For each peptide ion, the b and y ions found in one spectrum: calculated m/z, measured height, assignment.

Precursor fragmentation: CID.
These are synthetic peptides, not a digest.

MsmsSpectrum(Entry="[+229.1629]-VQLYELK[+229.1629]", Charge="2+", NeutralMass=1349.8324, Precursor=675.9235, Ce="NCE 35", ms2=[(781.466, 999, "y4"), (1022.608, 979, "y6"), (457.297, 889, "b2"), (489.360, 889, "y2"), (862.487, 869, "b5"), (894.550, 649, "y5"), (329.239, 609, "b1"), (570.381, 589, "b3"), (376.276, 569, "y1"), (618.402, 509, "y3"), (733.445, 420, "b4"), (975.571, 390, "b6")])

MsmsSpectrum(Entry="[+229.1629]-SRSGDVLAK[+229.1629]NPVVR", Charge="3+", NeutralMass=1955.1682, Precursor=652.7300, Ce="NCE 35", ms2=[(612.903, 999, "y9²⁺"), (891.536, 709, "b13²⁺"), (732.384, 549, "b5"), (842.001, 260, "b12²⁺"), (366.696, 220, "b5²⁺"), (743.941, 180, "b10²⁺"), (742.443, 110, "y12²⁺"), (470.309, 100, "y4"), (617.357, 100, "b4"), (686.919, 80, "b9²⁺"), (698.927, 70, "y11²⁺"), (473.303, 60, "b2"), (506.827, 60, "y7²⁺"), (563.369, 60, "y8²⁺"), (584.352, 50, "y5"), (1224.799, 50, "y9"), (471.308, 40, "y6²⁺"), (560.335, 40, "b3"), (416.230, 30, "b6²⁺"), (472.772, 30, "b7²⁺"), (508.290, 30, "b8²⁺"), (792.467, 30, "b11²⁺"), (820.494, 30, "y13²⁺"), (670.417, 20, "y10²⁺"), (831.452, 20, "b6"), (944.536, 20, "b7"), (1012.646, 20, "y7"), (1015.573, 20, "b8"), (317.202, 10, "b1"), (941.609, 10, "y6")])

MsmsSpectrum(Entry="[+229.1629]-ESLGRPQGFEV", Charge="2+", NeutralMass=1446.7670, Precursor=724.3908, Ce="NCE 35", ms2=[(665.851, 999, "b10²⁺"), (676.330, 549, "y6"), (1089.569, 529, "y10"), (601.330, 390, "b9²⁺"), (772.451, 350, "b5"), (559.329, 320, "b3"), (359.213, 300, "b1"), (889.453, 290, "y8"), (446.245, 230, "b2"), (499.285, 180, "b7²⁺"), (527.796, 150, "b8²⁺"), (616.350, 150, "b4"), (1002.537, 150, "y9"), (386.729, 60, "b5²⁺"), (1201.653, 60, "b9"), (832.431, 40, "y7"), (451.219, 30, "y4"), (579.277, 30, "y5"), (997.563, 30, "b7"), (1054.584, 30, "b8"), (416.719, 20, "y7²⁺"), (435.256, 20, "b6²⁺"), (445.230, 20, "y8²⁺"), (501.772, 20, "y9²⁺"), (869.504, 20, "b6"), (394.197, 10, "y3")])

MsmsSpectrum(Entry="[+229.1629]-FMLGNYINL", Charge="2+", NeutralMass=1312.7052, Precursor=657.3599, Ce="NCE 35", ms2=[(636.335, 999, "y5"), (1068.575, 677, "b7"), (955.491, 397, "b6"), (522.292, 258, "y4"), (246.145, 236, "y2"), (621.363, 172, "b3"), (792.428, 161, "b5"), (508.279, 107, "b2"), (359.229, 64, "y3"), (806.441, 54, "y7"), (693.357, 43, "y6"), (1182.618, 32, "b8"), (377.239, 21, "b1"), (678.385, 21, "b4"), (937.481, 21, "y8")])

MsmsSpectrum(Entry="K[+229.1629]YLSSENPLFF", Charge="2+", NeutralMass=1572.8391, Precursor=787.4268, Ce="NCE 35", ms2=[(704.887, 999, "b10²⁺"), (1051.562, 170, "b7"), (631.353, 160, "b9²⁺"), (523.292, 110, "y4"), (574.811, 50, "b8²⁺"), (766.377, 50, "y6"), (313.155, 40, "y2"), (634.413, 40, "b3"), (937.519, 40, "b6"), (1261.699, 40, "b9"), (637.334, 30, "y5"), (721.445, 30, "b4"), (1053.525, 30, "y9"), (521.328, 20, "b2"), (526.285, 20, "b7²⁺"), (808.477, 10, "b5"), (940.441, 10, "y8")])

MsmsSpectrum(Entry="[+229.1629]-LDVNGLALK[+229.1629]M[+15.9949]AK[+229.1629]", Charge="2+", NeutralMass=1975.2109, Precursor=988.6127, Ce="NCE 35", ms2=[(728.414, 999, "b5"), (759.976, 789, "y10²⁺"), (458.281, 609, "b2"), (912.535, 420, "b7"), (841.498, 400, "b6"), (1305.833, 380, "y8"), (1518.944, 280, "y10"), (671.393, 230, "b4"), (1025.619, 230, "b8"), (557.350, 220, "b3"), (1382.877, 220, "b9"), (653.420, 210, "y8²⁺"), (691.942, 180, "b9²⁺"), (1064.690, 180, "y5"), (951.606, 170, "y4"), (1135.727, 170, "y6"), (1419.876, 170, "y9"), (376.276, 150, "y1"), (817.489, 150, "y11²⁺"), (800.978, 130, "b11²⁺"), (1600.950, 130, "b11"), (447.313, 90, "y2"), (594.348, 90, "y3"), (710.442, 90, "y9²⁺"), (343.254, 80, "b1"), (1529.913, 80, "b10"), (765.460, 70, "b10²⁺"), (1248.811, 50, "y7"), (1633.971, 50, "y11"), (624.909, 10, "y7²⁺")])

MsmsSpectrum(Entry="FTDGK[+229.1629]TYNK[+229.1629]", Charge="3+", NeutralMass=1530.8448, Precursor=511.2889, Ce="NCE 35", ms2=[(490.319, 999, "y2"), (642.372, 360, "y7²⁺"), (653.382, 200, "y3"), (376.276, 180, "y1"), (521.774, 160, "b7²⁺"), (584.858, 160, "y6²⁺"), (389.718, 130, "b5²⁺"), (754.430, 130, "y4"), (440.242, 110, "b6²⁺"), (249.123, 60, "b2"), (377.718, 60, "y4²⁺"), (578.795, 50, "b8²⁺"), (778.430, 50, "b5"), (556.347, 40, "y5²⁺"), (327.195, 30, "y3²⁺"), (364.150, 30, "b3"), (421.172, 30, "b4"), (692.895, 30, "y8²⁺"), (879.477, 10, "b6")])

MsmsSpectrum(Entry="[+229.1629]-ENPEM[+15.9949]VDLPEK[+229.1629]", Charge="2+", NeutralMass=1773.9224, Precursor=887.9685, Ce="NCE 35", ms2=[(715.455, 999, "y4"), (1060.482, 555, "b7"), (602.371, 500, "y3"), (473.256, 222, "b2"), (1173.566, 222, "b8"), (376.276, 166, "y1"), (359.213, 111, "b1"), (1302.681, 111, "y9"), (929.551, 55, "y6"), (945.455, 55, "b6"), (1399.661, 55, "b10"), (1416.724, 55, "y10")])

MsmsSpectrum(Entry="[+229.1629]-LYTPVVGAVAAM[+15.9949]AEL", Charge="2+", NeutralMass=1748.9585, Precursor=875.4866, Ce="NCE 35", ms2=[(1129.682, 999, "b9"), (848.418, 819, "y9"), (803.486, 579, "b5"), (902.555, 539, "b6"), (1200.719, 500, "b10"), (607.365, 480, "b3"), (1271.756, 440, "b11"), (1030.613, 400, "b8"), (947.487, 360, "y10"), (1143.608, 360, "y12"), (621.291, 340, "y6"), (720.360, 220, "y7"), (506.318, 200, "b2"), (1244.656, 180, "y13"), (550.254, 160, "y5"), (479.217, 120, "y4"), (959.576, 120, "b7"), (1418.792, 100, "b12"), (343.254, 80, "b1"), (704.418, 80, "b4"), (791.397, 80, "y8"), (1407.719, 60, "y14"), (1489.829, 40, "b13"), (261.145, 20, "y2"), (332.182, 20, "y3")])

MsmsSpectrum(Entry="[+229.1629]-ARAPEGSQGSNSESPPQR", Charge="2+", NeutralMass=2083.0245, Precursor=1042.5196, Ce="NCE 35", ms2=[(1500.724, 999, "b13"), (1330.598, 909, "y13"), (754.441, 819, "b5"), (584.315, 709, "y5"), (1587.756, 370, "b14"), (1556.694, 330, "y15"), (497.283, 310, "y4"), (955.464, 300, "b17²⁺"), (585.807, 270, "b10²⁺"), (457.308, 180, "b2"), (800.390, 180, "y7"), (1909.920, 180, "b17"), (1001.465, 170, "y9"), (1627.731, 170, "y16"), (1026.553, 140, "b8"), (750.866, 110, "b13²⁺"), (1284.649, 110, "b11"), (898.494, 100, "b7"), (794.382, 90, "b14²⁺"), (892.420, 70, "y17²⁺"), (528.346, 60, "b3"), (1371.681, 60, "b12"), (400.230, 50, "y3"), (1058.486, 50, "y10"), (914.433, 40, "y8"), (642.828, 30, "b11²⁺"), (686.344, 30, "b12²⁺"), (713.358, 30, "y6"), (811.462, 30, "b6"), (1170.606, 30, "b10"), (1186.545, 30, "y11"), (1273.577, 30, "y12"), (625.398, 20, "b4"), (665.803, 20, "y13²⁺"), (814.369, 20, "y16²⁺"), (842.908, 20, "b15²⁺"), (891.434, 20, "b16²⁺"), (1083.574, 20, "b9"), (1459.641, 20, "y14"), (501.236, 10, "y9²⁺"), (593.776, 10, "y11²⁺"), (730.324, 10, "y14²⁺")])

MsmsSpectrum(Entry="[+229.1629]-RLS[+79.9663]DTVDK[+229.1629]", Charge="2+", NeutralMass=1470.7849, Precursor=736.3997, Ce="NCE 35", ms2=[(376.276, 999, "y1"), (691.419, 609, "y4"), (1096.524, 380, "b7"), (781.381, 290, "b4"), (806.446, 140, "y5"), (491.303, 100, "y2"), (386.271, 90, "b1"), (499.355, 90, "b2"), (590.371, 90, "y3"), (666.354, 90, "b3"), (548.766, 70, "b7²⁺"), (973.444, 50, "y6"), (981.497, 50, "b6"), (882.428, 20, "b5"), (1086.528, 20, "y7"), (403.727, 10, "y5²⁺"), (487.226, 10, "y6²⁺"), (543.768, 10, "y7²⁺")])

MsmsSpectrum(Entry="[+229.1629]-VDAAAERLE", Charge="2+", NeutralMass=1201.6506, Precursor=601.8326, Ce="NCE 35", ms2=[(444.266, 999, "b2"), (759.400, 989, "y7"), (471.764, 759, "b7²⁺"), (786.419, 370, "b6"), (528.306, 340, "b8²⁺"), (657.377, 310, "b5"), (874.427, 290, "y8"), (417.246, 270, "y3"), (586.340, 250, "b4"), (329.239, 150, "b1"), (515.303, 150, "b3"), (688.362, 100, "y6"), (617.325, 60, "y5"), (546.288, 40, "y4"), (261.145, 30, "y2")])

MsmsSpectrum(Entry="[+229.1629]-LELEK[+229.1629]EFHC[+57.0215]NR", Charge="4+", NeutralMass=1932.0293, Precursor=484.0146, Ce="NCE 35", ms2=[(600.866, 999, "b6²⁺"), (367.164, 410, "y5²⁺"), (449.193, 260, "y3"), (586.251, 190, "y4"), (674.835, 190, "y8²⁺"), (674.400, 180, "b7²⁺"), (293.629, 170, "y4²⁺"), (586.980, 170, "b10³⁺"), (536.344, 150, "b5²⁺"), (407.212, 140, "y7³⁺"), (472.297, 80, "b2"), (495.622, 60, "b8³⁺"), (585.381, 60, "b3"), (714.424, 50, "b4"), (487.921, 40, "y9³⁺"), (610.314, 30, "y7²⁺"), (733.320, 30, "y5"), (289.162, 20, "y2"), (343.254, 20, "b1"), (175.119, 10, "y1"), (548.966, 10, "b9³⁺"), (742.929, 10, "b8²⁺")])

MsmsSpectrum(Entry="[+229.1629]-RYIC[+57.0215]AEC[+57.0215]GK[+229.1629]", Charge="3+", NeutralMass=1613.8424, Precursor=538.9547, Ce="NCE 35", ms2=[(433.297, 999, "y2"), (593.328, 999, "y3"), (511.768, 889, "b6²⁺"), (722.370, 340, "y4"), (376.276, 290, "y1"), (411.728, 260, "b4²⁺"), (447.247, 260, "b5²⁺"), (591.784, 260, "b7²⁺"), (793.408, 170, "y5"), (297.168, 140, "y3²⁺"), (1022.529, 100, "b6"), (620.294, 90, "b8²⁺"), (549.335, 80, "b2"), (662.419, 80, "b3"), (193.639, 60, "b1²⁺"), (477.223, 60, "y6²⁺"), (893.486, 60, "b5"), (275.171, 50, "b2²⁺"), (331.713, 50, "b3²⁺"), (386.271, 30, "b1"), (615.296, 30, "y8²⁺"), (397.207, 20, "y5²⁺"), (822.449, 20, "b4"), (953.438, 20, "y6"), (1066.522, 20, "y7"), (533.765, 10, "y7²⁺")])